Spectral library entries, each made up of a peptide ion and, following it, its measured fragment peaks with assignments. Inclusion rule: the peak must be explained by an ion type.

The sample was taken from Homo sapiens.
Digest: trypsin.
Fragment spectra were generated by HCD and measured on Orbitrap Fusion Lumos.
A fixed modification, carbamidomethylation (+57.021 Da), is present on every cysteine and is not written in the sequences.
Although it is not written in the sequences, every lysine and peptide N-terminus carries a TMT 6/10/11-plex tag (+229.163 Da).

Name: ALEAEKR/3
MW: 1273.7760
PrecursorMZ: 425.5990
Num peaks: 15
158.092 10 y1-NH3
175.119 54 y1
230.170 100 intact tag
266.692 78 y2^2+
273.212 13 a1
301.207 38 b1
366.732 41 y4^2+
386.297 9 a2
414.291 44 b2
487.794 13 y6^2+
543.332 58 b3
614.370 32 b4
644.392 9 y3-NH3
715.423 17 y4-NH3
743.411 28 b5
Estimated probability: 98%